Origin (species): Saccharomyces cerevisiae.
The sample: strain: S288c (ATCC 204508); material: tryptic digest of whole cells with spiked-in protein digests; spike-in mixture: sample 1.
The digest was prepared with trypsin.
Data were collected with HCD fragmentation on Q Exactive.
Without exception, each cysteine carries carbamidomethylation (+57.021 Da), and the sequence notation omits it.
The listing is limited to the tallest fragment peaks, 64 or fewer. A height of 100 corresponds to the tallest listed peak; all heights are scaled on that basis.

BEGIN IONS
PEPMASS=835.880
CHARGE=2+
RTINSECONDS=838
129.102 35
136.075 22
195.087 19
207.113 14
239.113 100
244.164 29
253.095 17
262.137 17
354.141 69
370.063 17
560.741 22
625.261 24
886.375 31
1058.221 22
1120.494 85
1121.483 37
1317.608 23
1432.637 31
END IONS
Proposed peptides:
  THDVGDEGGNESTKPK: fairly confident
Chemical formula: C67H107N21O29; Theoretical neutral mass: 1669.7544 Da; Intensity explained: 51%; Bonds covered: 4 of 15; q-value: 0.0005; Protein match: Serine/threonine-protein kinase PTK2/STK2 (PTK2, P47116); Stretches of unproven order: T1-H2, V4-D6, E7-K14, P15-K16
Ion assignments: 239.113 [b2] | 354.141 [b3] | 129.102 [y1-H2O] | 1432.637 [y14] | 244.164 [y2] | 625.261 [b6] | 1317.608 [y13]